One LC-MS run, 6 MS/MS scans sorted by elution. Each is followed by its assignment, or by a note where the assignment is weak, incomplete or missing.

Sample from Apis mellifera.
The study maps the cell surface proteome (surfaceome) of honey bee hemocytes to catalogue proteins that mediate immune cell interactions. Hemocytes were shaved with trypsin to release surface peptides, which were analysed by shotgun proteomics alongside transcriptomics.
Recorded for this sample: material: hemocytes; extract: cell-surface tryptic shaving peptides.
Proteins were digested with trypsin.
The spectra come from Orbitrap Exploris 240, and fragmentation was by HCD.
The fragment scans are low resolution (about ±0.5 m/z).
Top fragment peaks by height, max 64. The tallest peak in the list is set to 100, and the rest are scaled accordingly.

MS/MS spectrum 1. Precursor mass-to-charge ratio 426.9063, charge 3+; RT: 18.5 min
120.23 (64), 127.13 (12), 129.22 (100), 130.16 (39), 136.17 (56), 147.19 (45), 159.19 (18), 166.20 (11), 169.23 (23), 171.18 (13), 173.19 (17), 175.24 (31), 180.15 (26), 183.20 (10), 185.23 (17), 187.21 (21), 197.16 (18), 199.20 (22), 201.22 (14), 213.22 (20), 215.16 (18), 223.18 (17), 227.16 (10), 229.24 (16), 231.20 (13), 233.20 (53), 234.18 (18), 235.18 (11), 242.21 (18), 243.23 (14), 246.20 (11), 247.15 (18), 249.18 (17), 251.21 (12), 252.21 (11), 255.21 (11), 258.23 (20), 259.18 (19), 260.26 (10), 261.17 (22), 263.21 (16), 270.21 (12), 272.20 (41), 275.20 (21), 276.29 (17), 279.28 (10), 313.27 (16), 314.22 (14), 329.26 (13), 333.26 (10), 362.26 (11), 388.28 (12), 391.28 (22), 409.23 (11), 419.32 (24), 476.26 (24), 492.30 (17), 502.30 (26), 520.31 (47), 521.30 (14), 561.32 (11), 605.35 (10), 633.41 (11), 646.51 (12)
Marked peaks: F immonium at 120.23; a1 or y1-H2O at 129.22; y1 at 147.19; y2-NH3 at 258.23; b2 at 272.20; y2 at 275.20; y3 at 388.28; a3 at 391.28; b3 at 419.32; b4-H2O at 502.30; b4 at 520.31; b4 M+1 at 521.30; b5 at 633.41; y5 at 646.51
Proposed peptide: RDFTLEELKK
Confidence: very high
Molecular formula: C57H95N15O18
Calculated mass: 1277.6980 Da
Precursor error: -0.7 ppm
Share of listed intensity explained: 34%
Bonds covered: 7 of 9
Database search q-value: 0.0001
Species: Apis mellifera
Precursor neutral mass: 1277.697 Da

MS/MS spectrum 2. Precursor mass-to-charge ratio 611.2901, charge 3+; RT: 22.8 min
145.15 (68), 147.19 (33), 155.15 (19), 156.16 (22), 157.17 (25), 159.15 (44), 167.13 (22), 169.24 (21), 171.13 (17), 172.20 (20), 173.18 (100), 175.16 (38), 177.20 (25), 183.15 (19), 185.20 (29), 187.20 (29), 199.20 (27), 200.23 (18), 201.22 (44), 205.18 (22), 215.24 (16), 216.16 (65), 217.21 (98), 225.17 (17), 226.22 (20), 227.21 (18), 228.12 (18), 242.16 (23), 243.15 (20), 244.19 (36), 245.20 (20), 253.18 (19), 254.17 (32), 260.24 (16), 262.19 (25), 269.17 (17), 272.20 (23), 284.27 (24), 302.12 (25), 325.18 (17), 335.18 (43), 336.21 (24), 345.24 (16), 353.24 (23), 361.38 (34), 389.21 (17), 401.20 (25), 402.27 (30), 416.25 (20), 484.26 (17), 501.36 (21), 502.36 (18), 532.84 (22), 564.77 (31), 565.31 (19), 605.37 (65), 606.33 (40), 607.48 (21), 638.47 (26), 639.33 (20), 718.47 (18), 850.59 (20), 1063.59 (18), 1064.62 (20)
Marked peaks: y1-H2O at 157.17; b2 at 159.15; y1 at 175.16; b3 at 216.16; a4 at 335.18; b4-H2O at 345.24; y3 at 402.27; b5-H2O at 416.25; y4 at 501.36; y10^2 at 564.77; prec-H2O^3 at 605.37; y5 at 638.47; b12 at 1063.59
Proposed peptide: TGGFAPSSPGM[Oxidation]GMHVQVR
Confidence: low
Lower-ranked matches: TGGFAPSSPGMGM[Oxidation]HVQVR, low
Species: Apis mellifera
Precursor neutral mass: 1830.848 Da

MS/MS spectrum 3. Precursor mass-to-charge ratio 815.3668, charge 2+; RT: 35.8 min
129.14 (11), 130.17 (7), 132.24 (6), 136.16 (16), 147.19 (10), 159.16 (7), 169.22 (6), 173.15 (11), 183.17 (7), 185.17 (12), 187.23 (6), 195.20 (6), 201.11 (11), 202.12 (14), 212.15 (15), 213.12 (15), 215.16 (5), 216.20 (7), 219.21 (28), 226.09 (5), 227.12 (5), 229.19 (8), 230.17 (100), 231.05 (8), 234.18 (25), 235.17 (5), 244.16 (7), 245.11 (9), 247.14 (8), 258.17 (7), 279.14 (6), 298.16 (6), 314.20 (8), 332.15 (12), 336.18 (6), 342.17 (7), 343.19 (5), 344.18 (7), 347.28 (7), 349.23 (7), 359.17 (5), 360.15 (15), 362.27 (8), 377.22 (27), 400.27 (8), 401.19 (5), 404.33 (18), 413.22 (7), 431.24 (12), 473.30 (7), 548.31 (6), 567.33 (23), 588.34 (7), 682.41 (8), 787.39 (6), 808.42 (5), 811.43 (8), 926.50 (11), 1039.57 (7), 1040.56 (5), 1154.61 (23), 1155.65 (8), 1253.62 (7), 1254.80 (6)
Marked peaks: y1-H2O at 129.14; Y immonium at 136.16; y1 at 147.19; a2 at 202.12; b2-H2O at 212.15; b2-NH3 at 213.12; y2-H2O at 216.20; b2 at 230.17; y2 at 234.18; y3 at 347.28; a3 at 349.23; b3-H2O at 359.17; b3-NH3 at 360.15; b3 at 377.22; y4 at 404.33; y5 at 567.33; y6 at 682.41; y7 at 811.43; y8 at 926.50; y9 at 1039.57; y9 M+1 at 1040.56; y10 at 1154.61; y10 M+1 at 1155.65; y11 at 1253.62; y11 M+1 at 1254.80
Proposed peptide: DNFVDLDEDYGLSK
Confidence: very high
Molecular formula: C71H104N16O28
Calculated mass: 1628.7206 Da
Precursor error: -1.0 ppm
Share of listed intensity explained: 57%
Bonds covered: 12 of 13
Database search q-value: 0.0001
Species: Apis mellifera
Precursor neutral mass: 1628.719 Da

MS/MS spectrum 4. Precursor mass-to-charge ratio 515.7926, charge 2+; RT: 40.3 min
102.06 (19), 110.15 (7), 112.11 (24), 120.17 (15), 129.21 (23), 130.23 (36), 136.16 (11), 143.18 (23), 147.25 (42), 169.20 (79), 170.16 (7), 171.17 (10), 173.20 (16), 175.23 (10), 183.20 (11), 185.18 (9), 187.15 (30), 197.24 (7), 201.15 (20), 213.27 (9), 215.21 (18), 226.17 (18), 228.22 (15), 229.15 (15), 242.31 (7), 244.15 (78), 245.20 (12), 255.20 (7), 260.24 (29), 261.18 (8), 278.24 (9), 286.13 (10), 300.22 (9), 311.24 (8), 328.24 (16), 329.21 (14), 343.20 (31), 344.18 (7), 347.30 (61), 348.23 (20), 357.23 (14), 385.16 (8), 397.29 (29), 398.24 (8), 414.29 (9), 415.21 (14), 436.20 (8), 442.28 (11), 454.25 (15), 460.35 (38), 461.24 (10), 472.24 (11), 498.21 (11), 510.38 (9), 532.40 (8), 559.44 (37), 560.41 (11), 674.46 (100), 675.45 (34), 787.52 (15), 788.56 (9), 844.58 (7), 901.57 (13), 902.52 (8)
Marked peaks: a1 at 102.06; y1-H2O at 129.21; b1 at 130.23; y1 at 147.25; b2-H2O at 169.20; b2 at 187.15; b3-H2O at 226.17; y2-H2O at 242.31; b3 at 244.15; y2 at 260.24; y3 at 347.30; b4 at 357.23; b5-H2O at 454.25; y4 at 460.35; y4 M+1 at 461.24; b5 at 472.24; y5 at 559.44; y5 M+1 at 560.41; y6 at 674.46; y6 M+1 at 675.45; y7 at 787.52; y7 M+1 at 788.56; y8 at 844.58; y9 at 901.57; y9 M+1 at 902.52
Proposed peptide: [Acetyl]-SGGLDVLSLK
Confidence: very high
Molecular formula: C45H79N11O16
Calculated mass: 1029.5706 Da
Precursor error: +0.0 ppm
Share of listed intensity explained: 60%
Bonds covered: 9 of 9
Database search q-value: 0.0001
Species: Apis mellifera
Precursor neutral mass: 1029.571 Da

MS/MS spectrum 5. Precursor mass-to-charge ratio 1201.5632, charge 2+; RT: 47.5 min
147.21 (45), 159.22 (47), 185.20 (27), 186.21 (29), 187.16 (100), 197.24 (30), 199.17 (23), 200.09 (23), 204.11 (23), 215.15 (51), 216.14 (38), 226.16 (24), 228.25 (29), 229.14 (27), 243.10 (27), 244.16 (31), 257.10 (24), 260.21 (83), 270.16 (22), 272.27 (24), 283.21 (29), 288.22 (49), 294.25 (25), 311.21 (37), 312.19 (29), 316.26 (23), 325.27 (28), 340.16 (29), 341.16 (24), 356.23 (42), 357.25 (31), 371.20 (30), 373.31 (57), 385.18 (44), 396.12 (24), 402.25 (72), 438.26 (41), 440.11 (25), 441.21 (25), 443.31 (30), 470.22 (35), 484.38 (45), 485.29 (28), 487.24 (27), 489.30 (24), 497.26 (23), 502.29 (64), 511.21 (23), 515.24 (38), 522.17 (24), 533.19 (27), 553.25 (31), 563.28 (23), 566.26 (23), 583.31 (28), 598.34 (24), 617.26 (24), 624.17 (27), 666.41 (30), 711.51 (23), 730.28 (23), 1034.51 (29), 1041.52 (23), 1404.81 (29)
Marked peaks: y1 at 147.21; a2 at 187.16; b2-H2O at 197.24; b2 at 215.15; y2 at 260.21; a3 at 288.22; b3 at 316.26; y3 at 373.31; y4-H2O or b5-H2O at 484.38; b5 or y4 at 502.29; b6-H2O at 598.34; b7-H2O at 711.51; y8 at 1041.52
Proposed peptide: TITGENINTNGDMDNFYEILK
Confidence: high
Molecular formula: C103H160N26O38S
Calculated mass: 2401.1108 Da
Precursor error: +0.5 ppm
Share of listed intensity explained: 29%
Bonds covered: 6 of 20
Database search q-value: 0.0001
Species: Apis mellifera
Precursor neutral mass: 2401.112 Da

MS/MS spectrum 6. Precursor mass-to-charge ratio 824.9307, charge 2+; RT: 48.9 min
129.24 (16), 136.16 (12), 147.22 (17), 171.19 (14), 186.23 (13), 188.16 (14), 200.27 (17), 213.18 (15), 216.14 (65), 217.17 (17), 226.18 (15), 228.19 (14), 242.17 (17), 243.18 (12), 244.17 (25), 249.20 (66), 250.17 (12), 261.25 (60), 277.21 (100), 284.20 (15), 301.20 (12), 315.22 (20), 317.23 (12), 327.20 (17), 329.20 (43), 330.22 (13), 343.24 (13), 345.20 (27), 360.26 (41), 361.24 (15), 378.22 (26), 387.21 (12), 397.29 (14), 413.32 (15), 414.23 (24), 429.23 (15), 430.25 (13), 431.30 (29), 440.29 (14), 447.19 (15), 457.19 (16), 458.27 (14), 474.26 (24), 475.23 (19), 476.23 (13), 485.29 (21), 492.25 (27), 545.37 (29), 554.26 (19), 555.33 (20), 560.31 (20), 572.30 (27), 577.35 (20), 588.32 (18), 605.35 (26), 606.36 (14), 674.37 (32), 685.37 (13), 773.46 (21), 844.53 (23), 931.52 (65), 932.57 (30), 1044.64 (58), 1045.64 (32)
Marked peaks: y1-H2O at 129.24; y1 at 147.22; y2-NH3 at 244.17; a2 at 249.20; y2 at 261.25; b2 at 277.21; y3-NH3 at 343.24; y3 at 360.26; b3 at 378.22; y7^2 at 387.21; y4-H2O at 413.32; y4 at 431.30; b4-H2O at 474.26; b4 at 492.25; y5 at 545.37; a5 at 577.35; b5-NH3 at 588.32; b5 at 605.35; b5 M+1 at 606.36; y6 at 674.37; y7 at 773.46; y8 at 844.53; y9 at 931.52; y9 M+1 at 932.57; y10 at 1044.64; y10 M+1 at 1045.64
Proposed peptide: FETNIISAVENAVNK
Confidence: very high
Molecular formula: C72H117N19O25
Calculated mass: 1647.8468 Da
Precursor error: +0.0 ppm
Share of listed intensity explained: 55%
Bonds covered: 13 of 14
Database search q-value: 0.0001
Precursor neutral mass: 1647.847 Da